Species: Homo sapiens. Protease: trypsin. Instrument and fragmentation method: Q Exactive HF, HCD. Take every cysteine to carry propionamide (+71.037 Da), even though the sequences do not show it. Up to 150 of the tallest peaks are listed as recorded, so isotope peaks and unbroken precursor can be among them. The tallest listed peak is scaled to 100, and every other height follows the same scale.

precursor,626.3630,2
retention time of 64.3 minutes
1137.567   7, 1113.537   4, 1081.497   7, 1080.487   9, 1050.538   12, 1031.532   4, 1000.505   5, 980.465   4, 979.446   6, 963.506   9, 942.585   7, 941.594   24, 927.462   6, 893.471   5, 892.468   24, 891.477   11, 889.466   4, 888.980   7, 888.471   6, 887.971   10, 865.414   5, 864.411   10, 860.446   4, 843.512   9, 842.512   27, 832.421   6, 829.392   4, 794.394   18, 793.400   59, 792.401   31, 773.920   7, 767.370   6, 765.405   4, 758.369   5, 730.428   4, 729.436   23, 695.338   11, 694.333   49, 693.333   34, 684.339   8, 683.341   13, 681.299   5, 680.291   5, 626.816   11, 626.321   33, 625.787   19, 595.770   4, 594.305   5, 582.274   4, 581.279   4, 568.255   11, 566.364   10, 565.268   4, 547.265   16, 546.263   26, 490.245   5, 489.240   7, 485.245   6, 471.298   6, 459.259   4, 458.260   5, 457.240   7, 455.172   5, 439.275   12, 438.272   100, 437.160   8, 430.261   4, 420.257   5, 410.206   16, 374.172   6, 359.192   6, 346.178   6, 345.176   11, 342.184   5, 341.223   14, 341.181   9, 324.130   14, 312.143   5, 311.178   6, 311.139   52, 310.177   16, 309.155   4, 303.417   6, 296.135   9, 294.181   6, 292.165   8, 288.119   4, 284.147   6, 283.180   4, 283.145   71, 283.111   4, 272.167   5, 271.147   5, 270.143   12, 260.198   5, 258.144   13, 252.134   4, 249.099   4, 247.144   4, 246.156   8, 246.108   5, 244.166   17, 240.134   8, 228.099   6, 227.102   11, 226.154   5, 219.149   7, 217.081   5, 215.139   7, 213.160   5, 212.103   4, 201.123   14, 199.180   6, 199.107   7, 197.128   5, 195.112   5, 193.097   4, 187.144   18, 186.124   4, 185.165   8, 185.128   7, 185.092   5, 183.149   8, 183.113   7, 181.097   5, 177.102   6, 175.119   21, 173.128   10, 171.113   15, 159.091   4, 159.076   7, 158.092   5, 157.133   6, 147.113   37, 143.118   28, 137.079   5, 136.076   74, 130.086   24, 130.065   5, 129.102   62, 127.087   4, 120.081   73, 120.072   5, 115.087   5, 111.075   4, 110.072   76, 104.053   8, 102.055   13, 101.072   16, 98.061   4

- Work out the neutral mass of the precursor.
  First m/z − 1.00728, then × 2: 1250.711 Da.

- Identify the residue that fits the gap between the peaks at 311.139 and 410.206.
  The gap is 99.067, which matches valine (V), residue mass 99.068.

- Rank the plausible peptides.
  YFVLYKPPPK
Confidence in the match: 0.99
Other possibilities: nothing close

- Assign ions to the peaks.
  147.113 y1, 244.166 y2, 341.223 y3, 438.272 y4, 566.364 y5, 729.436 y6, 842.512 y7, 941.594 y8, 471.298 y8++, 311.139 b2, 410.206 b3, 129.102 y1-H2O, 130.086 y1-NH3, 226.154 y2-H2O, 283.145 a2, 292.165 internal PPP, 120.081 immonium F, 136.076 immonium Y, 137.079 immonium Y iso1, 284.147 a2 iso1, 312.143 b2 iso1, 439.275 y4 iso1, 843.512 y7 iso1

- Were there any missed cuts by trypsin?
  There are none.